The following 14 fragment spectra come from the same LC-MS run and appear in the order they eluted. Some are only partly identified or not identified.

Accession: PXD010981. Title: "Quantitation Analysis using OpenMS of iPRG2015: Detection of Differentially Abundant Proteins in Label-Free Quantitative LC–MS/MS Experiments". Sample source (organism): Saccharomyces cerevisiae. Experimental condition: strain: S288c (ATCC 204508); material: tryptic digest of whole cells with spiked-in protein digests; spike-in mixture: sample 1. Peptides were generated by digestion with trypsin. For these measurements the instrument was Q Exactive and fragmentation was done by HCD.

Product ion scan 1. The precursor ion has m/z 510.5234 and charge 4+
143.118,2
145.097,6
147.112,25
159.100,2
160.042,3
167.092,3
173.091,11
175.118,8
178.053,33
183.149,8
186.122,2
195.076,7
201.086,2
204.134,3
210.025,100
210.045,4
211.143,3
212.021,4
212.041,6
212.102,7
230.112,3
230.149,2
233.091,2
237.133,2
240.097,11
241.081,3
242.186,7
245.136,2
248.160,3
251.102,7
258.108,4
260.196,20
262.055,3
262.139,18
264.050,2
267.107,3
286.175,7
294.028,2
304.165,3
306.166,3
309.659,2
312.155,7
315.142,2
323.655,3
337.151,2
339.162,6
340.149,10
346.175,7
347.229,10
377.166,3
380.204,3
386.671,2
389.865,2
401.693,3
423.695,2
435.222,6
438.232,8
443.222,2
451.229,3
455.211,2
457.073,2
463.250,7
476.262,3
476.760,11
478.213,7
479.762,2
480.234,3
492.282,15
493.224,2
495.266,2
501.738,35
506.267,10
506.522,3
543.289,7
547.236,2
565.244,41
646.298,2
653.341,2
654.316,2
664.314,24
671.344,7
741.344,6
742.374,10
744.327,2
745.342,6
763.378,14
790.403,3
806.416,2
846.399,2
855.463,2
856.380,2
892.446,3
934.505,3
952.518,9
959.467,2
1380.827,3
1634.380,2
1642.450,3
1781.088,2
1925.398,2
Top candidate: [+57.0215]-KGHHEAELKPLAQSHATK, about even or KGH[+57.0215]HEAELKPLAQSHATK, less likely
The peaks do not settle the modification site.
Matched peaks under the best match:
  147.112 y1
  173.091 b4(3+)
  186.122 b1
  230.149 y2-H2O
  248.160 y2
  315.142 b5-NH3(2+)
  323.655 b5(2+)
  380.204 b3
  423.695 b7(2+)
  476.760 y9(2+)
  480.234 b8(2+)
  506.267 parent-NH3(4+)
  506.522 parent-NH3(4+)+i
  543.289 y5
  646.298 b5
  653.341 y6-H2O
  654.316 y6-NH3
  671.344 y6
  742.374 y7
  855.463 y8
  934.505 y9-H2O
  952.518 y9
  959.467 b8

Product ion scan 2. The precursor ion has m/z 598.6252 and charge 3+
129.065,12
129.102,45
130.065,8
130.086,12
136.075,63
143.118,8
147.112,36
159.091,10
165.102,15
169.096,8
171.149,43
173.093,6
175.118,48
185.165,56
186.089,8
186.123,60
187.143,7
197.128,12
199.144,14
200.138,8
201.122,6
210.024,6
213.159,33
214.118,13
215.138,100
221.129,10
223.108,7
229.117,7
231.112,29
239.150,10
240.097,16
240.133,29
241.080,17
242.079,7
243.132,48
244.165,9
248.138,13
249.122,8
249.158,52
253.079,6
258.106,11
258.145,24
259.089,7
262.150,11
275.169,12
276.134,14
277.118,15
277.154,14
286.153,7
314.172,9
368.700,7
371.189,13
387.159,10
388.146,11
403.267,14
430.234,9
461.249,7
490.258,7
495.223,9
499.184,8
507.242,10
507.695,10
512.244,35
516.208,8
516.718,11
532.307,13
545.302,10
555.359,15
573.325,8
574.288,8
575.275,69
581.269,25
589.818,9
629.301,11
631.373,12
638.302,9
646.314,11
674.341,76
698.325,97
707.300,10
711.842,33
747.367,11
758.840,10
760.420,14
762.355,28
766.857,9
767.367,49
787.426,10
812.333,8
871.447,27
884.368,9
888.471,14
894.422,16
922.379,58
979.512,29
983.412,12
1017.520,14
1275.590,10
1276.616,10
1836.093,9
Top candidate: LEQFEEEQEVEKQK isolated at M+1, almost certain
Modified residues: none
Elemental formula: C77H121N19O30
Monoisotopic mass: 1791.8527 Da
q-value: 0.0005
Protein's organism: Saccharomyces cerevisiae
Stretches of unproven order: L1-E2
Matched peaks:
  129.102 y1-H2O
  130.086 y1-NH3
  147.112 y1
  215.138 a2
  243.132 b2
  258.145 y2-NH3
  275.169 y2
  371.189 b3
  403.267 y3
  532.307 y4
  629.301 b5-H2O
  631.373 y5
  638.302 y10(2+)
  711.842 y11(2+)
  760.420 y6
  766.857 y12-H2O(2+)
  871.447 y7-NH3
  888.471 y7
  1017.520 y8
  1275.590 y10

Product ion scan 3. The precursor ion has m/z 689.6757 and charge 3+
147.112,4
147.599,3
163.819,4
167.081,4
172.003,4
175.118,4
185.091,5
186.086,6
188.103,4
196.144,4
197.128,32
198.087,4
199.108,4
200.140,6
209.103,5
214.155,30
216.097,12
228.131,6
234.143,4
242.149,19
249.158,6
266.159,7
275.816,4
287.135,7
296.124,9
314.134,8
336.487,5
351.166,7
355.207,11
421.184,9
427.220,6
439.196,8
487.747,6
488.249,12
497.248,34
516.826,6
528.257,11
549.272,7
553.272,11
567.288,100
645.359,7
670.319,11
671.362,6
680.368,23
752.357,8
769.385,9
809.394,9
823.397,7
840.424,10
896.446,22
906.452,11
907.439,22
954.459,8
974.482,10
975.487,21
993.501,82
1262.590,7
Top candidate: QLGNTSSVANTPSEIPDAHK isolated at M+1, highly likely
Modified residues: none
Elemental formula: C86H140N26O33
Monoisotopic mass: 2065.0076 Da
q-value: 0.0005
Protein's organism: Saccharomyces cerevisiae
Stretches of unproven order: Q1-L2, G3-T11, S13-E14, P16-D17, A18-H19
Matched peaks:
  147.112 y1
  167.081 int(PS-H2O)
  185.091 int(PS)
  186.086 int(AN)
  188.103 int(NT-CO)
  198.087 int(NT-H2O)
  199.108 int(TP)
  209.103 int(AH)
  214.155 a2
  216.097 int(NT)
  242.149 b2
  266.159 y2-H2O
  287.135 int(ANT)
  296.124 int(PSE-H2O)
  314.134 int(PSE)
  355.207 y3
  421.184 int(PDAH)
  427.220 int(PSEI)
  488.249 y9-H2O(2+)
  497.248 y9(2+)
  549.272 y5-H2O
  567.288 y5
  670.319 b7-H2O
  680.368 y6
  769.385 b8-H2O
  840.424 b9-H2O
  896.446 y8
  954.459 b10-H2O
  975.487 y9-H2O
  993.501 y9
  1262.590 y12-NH3

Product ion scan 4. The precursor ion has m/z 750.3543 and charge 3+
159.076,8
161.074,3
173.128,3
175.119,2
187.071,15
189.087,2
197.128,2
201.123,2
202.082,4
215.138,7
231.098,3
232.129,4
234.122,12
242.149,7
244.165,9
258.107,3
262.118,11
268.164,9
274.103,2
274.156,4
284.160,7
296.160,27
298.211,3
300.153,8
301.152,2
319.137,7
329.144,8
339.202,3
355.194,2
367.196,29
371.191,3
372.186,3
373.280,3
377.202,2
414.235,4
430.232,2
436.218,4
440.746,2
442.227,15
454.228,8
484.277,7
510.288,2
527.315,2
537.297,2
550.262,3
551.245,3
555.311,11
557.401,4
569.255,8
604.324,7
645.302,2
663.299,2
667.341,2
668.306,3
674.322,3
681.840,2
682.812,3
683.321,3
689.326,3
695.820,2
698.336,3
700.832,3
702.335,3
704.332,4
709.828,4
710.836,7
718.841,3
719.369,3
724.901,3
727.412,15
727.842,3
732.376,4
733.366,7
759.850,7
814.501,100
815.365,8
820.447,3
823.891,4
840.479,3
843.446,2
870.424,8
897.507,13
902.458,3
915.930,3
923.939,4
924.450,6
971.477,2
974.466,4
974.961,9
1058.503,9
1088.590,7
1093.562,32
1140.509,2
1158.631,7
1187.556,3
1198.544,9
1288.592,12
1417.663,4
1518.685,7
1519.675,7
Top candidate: GEITSLQTETESTHENLTEK isolated at M+2, more likely than not or GEITSLQ[+0.9840]TETESTHENLTEK isolated at M+1, less likely
Deamidation and a 13C precursor both add about 1 Da.
Protein's organism: Saccharomyces cerevisiae
Matched peaks under the best match:
  159.076 a2
  187.071 b2
  300.153 b3
  367.196 y6(2+)
  377.202 y3
  430.232 int(TSLQ)
  604.324 y5
  733.366 y6
  759.850 y13(2+)
  815.365 y14-NH3(2+)
  823.891 y14(2+)
  870.424 y7
  923.939 y16(2+)
  971.477 y8
  974.466 y17(2+)
  974.961 y17(2+)+i
  1058.503 y9
  1187.556 y10
  1288.592 y11
  1417.663 y12
  1518.685 y13

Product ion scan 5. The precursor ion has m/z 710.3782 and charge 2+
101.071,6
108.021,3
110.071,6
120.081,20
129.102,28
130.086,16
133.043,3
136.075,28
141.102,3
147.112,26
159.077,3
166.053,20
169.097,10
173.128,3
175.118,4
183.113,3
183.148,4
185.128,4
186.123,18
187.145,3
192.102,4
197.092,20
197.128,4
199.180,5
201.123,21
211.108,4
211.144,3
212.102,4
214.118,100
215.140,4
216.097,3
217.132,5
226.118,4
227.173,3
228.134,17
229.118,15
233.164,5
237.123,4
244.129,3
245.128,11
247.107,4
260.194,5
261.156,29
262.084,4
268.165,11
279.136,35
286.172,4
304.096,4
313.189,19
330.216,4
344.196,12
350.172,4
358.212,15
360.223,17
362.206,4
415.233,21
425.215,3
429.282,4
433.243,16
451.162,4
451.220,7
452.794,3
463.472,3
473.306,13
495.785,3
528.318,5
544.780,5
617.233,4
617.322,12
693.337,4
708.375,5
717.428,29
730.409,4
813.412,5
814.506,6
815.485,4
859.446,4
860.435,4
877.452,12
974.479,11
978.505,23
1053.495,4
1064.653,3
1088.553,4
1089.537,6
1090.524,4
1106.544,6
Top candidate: VNVQTC[+57.0215]PFLVNK isolated at M+1, almost certain
Modified residues: carbamidomethylation on C6
Elemental formula: C63H103N17O18S
Monoisotopic mass: 1417.7388 Da
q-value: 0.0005
Protein's organism: Saccharomyces cerevisiae
Stretches of unproven order: V1-N2, P7-F8
Matched peaks:
  101.071 immonium Q
  120.081 immonium F
  129.102 y1-H2O
  130.086 y1-NH3
  133.043 immonium C(cam)
  147.112 y1
  186.123 a2
  197.092 b2-NH3
  214.118 b2
  217.132 int(PF-CO)
  228.134 int(VQ)
  244.129 y2-NH3
  245.128 int(PF)
  261.156 y2
  262.084 int(TC[+57.0215])
  313.189 b3
  358.212 int(PFL)
  360.223 y3
  473.306 y4
  544.780 y9-H2O(2+)
  717.428 y6
  860.435 y7-NH3
  877.452 y7
  978.505 y8
  1088.553 y9-H2O
  1089.537 y9-NH3

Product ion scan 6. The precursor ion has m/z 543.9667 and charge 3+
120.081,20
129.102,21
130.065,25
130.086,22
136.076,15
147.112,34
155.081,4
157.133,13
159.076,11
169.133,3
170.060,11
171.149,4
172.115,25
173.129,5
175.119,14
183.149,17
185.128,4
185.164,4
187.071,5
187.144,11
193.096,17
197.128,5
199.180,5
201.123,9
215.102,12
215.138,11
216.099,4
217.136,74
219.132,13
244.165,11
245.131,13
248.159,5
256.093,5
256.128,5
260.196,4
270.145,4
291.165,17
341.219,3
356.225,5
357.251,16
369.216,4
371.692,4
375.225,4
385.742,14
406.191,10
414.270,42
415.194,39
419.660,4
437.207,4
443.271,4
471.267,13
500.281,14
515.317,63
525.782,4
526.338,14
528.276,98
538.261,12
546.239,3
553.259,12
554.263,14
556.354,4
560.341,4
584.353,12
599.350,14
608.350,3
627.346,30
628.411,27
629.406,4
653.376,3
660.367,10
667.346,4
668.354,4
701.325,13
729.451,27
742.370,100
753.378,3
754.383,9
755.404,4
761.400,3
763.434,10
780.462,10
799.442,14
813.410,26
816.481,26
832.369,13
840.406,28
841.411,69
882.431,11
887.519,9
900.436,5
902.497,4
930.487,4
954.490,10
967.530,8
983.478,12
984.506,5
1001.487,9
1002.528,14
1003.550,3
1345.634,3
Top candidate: REELVDASTLTGPIK isolated at M+1, almost certain
Modified residues: none
Elemental formula: C70H121N19O25
Monoisotopic mass: 1627.8781 Da
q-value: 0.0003
Protein's organism: Saccharomyces cerevisiae
Stretches of unproven order: R1-E3
Matched peaks:
  129.102 y1-H2O
  130.086 y1-NH3
  147.112 y1
  155.081 int(GP)
  159.076 int(AS)
  187.071 int(DA)
  187.144 int(TL-CO)
  197.128 int(TL-H2O)
  215.102 int(VD)
  215.138 int(TL)
  256.128 b4-NH3(2+)
  260.196 y2
  356.225 y7-H2O(2+)
  357.251 y3
  371.692 b6(2+)
  414.270 y4
  415.194 b3
  500.281 a4
  515.317 y5
  528.276 b4
  599.350 a5
  627.346 b5
  729.451 y7
  742.370 b6
  813.410 b7
  816.481 y8
  882.431 b8-H2O
  887.519 y9
  900.436 b8
  983.478 b9-H2O
  1001.487 b9

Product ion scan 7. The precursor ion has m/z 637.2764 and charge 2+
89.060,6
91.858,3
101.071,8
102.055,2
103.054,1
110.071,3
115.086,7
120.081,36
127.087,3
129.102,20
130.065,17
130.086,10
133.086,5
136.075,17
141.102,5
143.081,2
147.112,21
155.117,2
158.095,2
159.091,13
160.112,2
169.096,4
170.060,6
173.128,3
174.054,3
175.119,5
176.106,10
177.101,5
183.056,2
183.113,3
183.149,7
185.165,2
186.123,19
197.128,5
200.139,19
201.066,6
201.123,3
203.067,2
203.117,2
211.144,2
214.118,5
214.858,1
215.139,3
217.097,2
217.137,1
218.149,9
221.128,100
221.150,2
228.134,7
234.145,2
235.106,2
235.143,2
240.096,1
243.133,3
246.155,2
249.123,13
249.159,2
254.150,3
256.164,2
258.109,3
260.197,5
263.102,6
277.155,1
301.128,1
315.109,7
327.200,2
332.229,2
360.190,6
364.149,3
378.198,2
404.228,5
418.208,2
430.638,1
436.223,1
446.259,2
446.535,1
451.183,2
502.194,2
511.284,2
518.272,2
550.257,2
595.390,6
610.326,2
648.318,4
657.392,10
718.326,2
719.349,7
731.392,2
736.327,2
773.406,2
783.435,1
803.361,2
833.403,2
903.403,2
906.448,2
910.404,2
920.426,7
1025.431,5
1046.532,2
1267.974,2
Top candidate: TFDSSW[+31.9898]NWAK, more likely than not or TFDSSWNW[+31.9898]AK, less likely
The peaks do not settle the modification site.
Protein's organism: Saccharomyces cerevisiae
Matched peaks under the best match:
  120.081 immonium F
  129.102 y1-H2O
  130.086 y1-NH3
  147.112 y1
  159.091 immonium W
  200.139 y2-H2O
  201.123 y2-NH3
  218.149 y2
  221.128 a2
  249.123 b2
  364.149 b3
  404.228 y3
  451.183 b4
  518.272 y4
  910.404 y7
  1025.431 y8

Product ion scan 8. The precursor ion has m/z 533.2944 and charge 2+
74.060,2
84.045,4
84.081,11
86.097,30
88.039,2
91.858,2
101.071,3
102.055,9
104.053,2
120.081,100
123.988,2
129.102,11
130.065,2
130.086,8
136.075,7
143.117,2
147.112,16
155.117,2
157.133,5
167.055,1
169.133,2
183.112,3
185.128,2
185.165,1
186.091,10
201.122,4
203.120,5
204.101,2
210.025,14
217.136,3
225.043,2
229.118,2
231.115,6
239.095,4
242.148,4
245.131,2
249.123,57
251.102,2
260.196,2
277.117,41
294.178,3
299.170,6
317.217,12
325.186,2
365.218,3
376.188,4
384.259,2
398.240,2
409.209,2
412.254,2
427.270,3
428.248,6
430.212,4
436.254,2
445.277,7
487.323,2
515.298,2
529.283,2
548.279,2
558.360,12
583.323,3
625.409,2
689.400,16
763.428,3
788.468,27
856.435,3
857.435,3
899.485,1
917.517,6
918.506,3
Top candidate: FEVMLQGIK isolated at M+1, almost certain
Modified residues: none
Elemental formula: C49H81N11O13S
Monoisotopic mass: 1063.5736 Da
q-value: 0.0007
Protein's organism: Saccharomyces cerevisiae
Stretches of unproven order: none
Matched peaks:
  84.045 immonium E-H2O
  84.081 immonium K-NH3
  86.097 immonium L/I
  101.071 immonium Q
  102.055 immonium E
  104.053 immonium M
  120.081 immonium F
  129.102 y1-H2O
  130.086 y1-NH3
  147.112 y1
  201.122 int(EV-CO)
  203.120 int(VM-CO)
  217.136 int(ML-CO)
  229.118 int(EV)
  231.115 int(VM)
  242.148 int(LQ)
  245.131 int(ML)
  249.123 a2
  260.196 y2
  277.117 b2
  299.170 int(LQG)
  317.217 y3
  376.188 b3
  412.254 int(LQGI)
  428.248 y4-NH3
  430.212 int(MLQG)
  445.277 y4
  558.360 y5
  689.400 y6
  788.468 y7
  917.517 y8

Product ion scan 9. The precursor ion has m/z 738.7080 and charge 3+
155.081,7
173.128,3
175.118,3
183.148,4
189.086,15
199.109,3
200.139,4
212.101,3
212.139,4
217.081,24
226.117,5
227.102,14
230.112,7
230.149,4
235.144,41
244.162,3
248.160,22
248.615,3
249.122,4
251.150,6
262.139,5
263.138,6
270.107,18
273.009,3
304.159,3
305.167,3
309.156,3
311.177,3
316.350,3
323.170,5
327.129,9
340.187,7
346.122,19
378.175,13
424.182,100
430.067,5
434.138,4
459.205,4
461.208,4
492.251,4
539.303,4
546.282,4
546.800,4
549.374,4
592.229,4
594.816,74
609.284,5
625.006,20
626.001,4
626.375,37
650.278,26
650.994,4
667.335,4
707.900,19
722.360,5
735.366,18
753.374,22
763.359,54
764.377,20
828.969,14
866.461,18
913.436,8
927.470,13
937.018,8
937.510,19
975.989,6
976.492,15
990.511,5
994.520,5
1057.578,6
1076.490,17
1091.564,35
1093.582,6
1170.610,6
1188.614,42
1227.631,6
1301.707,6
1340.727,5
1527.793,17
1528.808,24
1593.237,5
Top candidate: YVPGPGDPELPPQLSEFKDK isolated at M+1, almost certain
Modified residues: none
Elemental formula: C102H153N23O32
Monoisotopic mass: 2212.1052 Da
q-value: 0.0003
Protein's organism: Saccharomyces cerevisiae
Stretches of unproven order: Y1-V2, G4-D7, P8-E9, S15-K18, D19-K20
Matched peaks:
  212.101 int(GPG)
  235.144 a2
  262.139 y2
  263.138 b2
  270.107 int(PGD)
  309.156 int(PGPG)
  323.170 int(PPQ)
  327.129 int(GPGD)
  340.187 int(PEL)
  424.182 int(PGPGD)
  546.282 y9(2+)
  594.816 y10(2+)
  609.284 int(PGDPEL)
  650.994 y18(3+)
  735.366 y6-H2O
  753.374 y6
  866.461 y7
  927.470 y17(2+)
  975.989 y18(2+)
  976.492 b18(2+)
  994.520 y8
  1091.564 y9
  1170.610 y10-H2O
  1188.614 y10
  1301.707 y11
  1527.793 y13
  1528.808 y13+i

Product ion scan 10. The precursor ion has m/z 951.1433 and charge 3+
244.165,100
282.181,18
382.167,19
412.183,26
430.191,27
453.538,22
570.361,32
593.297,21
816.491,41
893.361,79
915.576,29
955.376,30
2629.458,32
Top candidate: VNDSLPSNTYNTDPTNTTVFVGGLVPK isolated at M+1, about even
Matched peaks:
  244.165 y2
  430.191 int(NDSL)
  570.361 y6
  816.491 y8
  915.576 y9

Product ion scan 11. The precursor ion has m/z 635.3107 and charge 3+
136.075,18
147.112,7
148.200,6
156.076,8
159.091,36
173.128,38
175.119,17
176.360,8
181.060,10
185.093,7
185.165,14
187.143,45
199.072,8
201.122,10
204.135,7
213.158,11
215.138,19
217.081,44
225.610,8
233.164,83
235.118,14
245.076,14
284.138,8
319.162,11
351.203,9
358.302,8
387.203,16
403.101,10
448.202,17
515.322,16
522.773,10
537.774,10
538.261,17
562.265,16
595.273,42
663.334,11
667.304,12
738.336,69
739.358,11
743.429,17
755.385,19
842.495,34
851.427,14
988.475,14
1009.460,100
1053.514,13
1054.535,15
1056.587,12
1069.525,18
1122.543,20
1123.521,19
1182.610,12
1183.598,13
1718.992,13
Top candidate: DELEPHLFAIAEEAYR isolated at M+1, almost certain
Modified residues: none
Elemental formula: C86H127N21O28
Monoisotopic mass: 1901.9159 Da
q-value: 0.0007
Protein's organism: Saccharomyces cerevisiae
Stretches of unproven order: D1-E2, L3-H6, F8-A9, E13-Y15
Matched peaks:
  136.075 immonium Y
  175.119 y1
  217.081 a2
  245.076 b2
  538.261 y4
  667.304 y5
  738.336 y6
  851.427 y7
  1069.525 y9
  1182.610 y10

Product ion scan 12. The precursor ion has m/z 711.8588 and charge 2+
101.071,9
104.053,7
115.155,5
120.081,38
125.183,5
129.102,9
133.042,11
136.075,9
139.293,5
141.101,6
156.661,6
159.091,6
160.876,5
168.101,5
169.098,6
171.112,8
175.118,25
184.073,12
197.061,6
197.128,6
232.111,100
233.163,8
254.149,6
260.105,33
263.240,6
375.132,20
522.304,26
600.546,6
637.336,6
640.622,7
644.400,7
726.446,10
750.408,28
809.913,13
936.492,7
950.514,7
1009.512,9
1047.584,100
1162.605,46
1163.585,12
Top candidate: C[+57.0215]VDPSLIDSFLR isolated at M+1, almost certain
Modified residues: carbamidomethylation on C1
Elemental formula: C62H100N16O20S
Monoisotopic mass: 1420.7021 Da
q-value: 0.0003
Protein's organism: Saccharomyces cerevisiae
Stretches of unproven order: C1-V2, S5-L6, S9-L11
Matched peaks:
  120.081 immonium F
  133.042 a1
  175.118 y1
  232.111 a2
  260.105 b2
  375.132 b3
  522.304 y4
  637.336 y5
  750.408 y6
  950.514 y8
  1047.584 y9
  1162.605 y10

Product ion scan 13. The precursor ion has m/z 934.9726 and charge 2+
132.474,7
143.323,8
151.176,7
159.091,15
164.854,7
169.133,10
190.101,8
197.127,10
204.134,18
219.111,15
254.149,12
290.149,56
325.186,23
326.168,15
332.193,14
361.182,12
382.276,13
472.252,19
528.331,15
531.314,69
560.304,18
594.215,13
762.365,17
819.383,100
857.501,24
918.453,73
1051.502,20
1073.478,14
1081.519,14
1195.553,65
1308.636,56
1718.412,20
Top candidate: AAFASLLNYVGSDDLQGK, almost certain
Modified residues: none
Elemental formula: C83H129N21O28
Monoisotopic mass: 1867.9316 Da
Precursor mass error: -0.5 ppm
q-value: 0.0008
Protein's organism: Saccharomyces cerevisiae
Stretches of unproven order: A1-F3, S5-L6, S12-D13, D14-L15, G17-K18
Matched peaks:
  204.134 y2
  219.111 int(AF)
  290.149 b3
  332.193 y3
  361.182 b4
  560.304 y5
  762.365 y7
  819.383 y8
  918.453 y9
  1081.519 y10
  1195.553 y11
  1308.636 y12

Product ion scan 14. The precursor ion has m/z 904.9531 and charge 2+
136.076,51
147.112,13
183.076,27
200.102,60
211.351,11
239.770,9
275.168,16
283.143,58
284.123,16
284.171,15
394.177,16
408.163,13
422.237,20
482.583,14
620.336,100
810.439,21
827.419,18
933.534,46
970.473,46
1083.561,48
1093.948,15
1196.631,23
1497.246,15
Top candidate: FYTAELLC[+57.0215]ALDNLHK isolated at M+1, highly likely
Modified residues: carbamidomethylation on C8
Elemental formula: C82H126N20O24S
Monoisotopic mass: 1806.8975 Da
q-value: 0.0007
Protein's organism: Saccharomyces cerevisiae
Stretches of unproven order: F1-E5, A9-L13
Matched peaks:
  136.076 immonium Y
  147.112 y1
  283.143 a2
  284.171 y2
  394.177 b3-H2O
  810.439 y7
  970.473 y8
  1083.561 y9
  1196.631 y10